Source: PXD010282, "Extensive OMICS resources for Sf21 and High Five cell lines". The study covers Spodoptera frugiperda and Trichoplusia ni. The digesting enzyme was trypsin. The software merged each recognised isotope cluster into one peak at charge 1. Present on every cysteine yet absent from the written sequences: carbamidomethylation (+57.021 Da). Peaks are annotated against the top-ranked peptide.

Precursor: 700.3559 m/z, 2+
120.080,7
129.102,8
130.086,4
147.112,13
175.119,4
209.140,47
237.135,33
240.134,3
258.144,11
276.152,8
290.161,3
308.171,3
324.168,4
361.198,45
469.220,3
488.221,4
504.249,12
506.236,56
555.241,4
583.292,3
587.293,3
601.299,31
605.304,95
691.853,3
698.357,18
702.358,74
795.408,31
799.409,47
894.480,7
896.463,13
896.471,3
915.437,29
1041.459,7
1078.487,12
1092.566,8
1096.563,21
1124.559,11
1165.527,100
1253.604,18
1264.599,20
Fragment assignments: y1 147.112 | y2 276.152 | y4 504.249 | y5 601.299 | y6 698.357 | y7 795.408 | y8 894.480 | b4 506.236 | b5 605.304 | b6 702.358 | b7 799.409 | b8 896.463 | b10 1124.559 | b11 1253.604 | y1-18 129.102 | y1-17 130.086 | y2-18 258.144 | y5-18 583.292 | b4-18 488.221 | b5-18 587.293 | a10 1096.563 | parent-17^2+ 691.853 | imm(F) 120.080
Best hit: RSFDVPPPPMEK
Est. probability: 0.99
Mods: none; Elemental formula: C63H98N16O18S; Theoretical neutral mass: 1398.6966 Da; Mass error: +0.5 ppm; Explained intensity: 60%; Bonds covered: 7 of 11; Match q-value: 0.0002